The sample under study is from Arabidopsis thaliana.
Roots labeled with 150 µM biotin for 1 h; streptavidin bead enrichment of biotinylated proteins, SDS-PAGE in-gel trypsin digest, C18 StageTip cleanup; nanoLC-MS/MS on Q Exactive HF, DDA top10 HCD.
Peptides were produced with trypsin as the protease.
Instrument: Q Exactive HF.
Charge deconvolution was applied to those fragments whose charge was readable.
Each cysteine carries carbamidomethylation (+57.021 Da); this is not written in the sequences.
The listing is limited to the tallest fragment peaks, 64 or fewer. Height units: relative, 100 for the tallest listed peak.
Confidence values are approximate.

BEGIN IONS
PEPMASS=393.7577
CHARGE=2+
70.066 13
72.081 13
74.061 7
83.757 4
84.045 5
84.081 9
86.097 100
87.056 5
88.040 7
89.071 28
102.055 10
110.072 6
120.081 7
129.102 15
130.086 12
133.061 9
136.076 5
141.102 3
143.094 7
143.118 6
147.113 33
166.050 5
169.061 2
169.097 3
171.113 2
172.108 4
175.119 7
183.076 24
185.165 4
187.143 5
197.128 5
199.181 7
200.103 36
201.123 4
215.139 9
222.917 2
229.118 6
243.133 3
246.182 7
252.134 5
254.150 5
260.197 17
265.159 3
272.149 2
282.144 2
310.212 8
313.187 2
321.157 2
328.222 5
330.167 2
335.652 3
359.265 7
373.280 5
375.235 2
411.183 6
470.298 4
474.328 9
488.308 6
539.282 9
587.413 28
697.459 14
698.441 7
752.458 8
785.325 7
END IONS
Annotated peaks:
  147.11 y1 +K
  260.20 y2 +L
  373.28 y3 +I
  474.33 y4 +T
  587.41 y5 +L
  200.10 b2 +AQ
  313.19 b3 +L
  129.10 y1-H2O
  130.09 y1-NH3
  697.46 y6-H2O
  698.44 y6-NH3
  183.08 b2-NH3
  172.11 a2
  187.14 int. LT-CO
  197.13 int. LT-H2O
  215.14 int. LT
  310.21 int. LTI-H2O
  328.22 int. LTI
  74.06 immonium T
  84.05 immonium Q-NH3
  84.08 immonium K-NH3
  86.10 immonium L/I
Shortlist:
1. AQLTILK - confident, 99%
Monoisotopic mass: 785.5011 Da; Cleavages seen: 5 of 6; Measured neutral mass: 785.501 Da; Residues whose order the peaks leave open: A1-Q2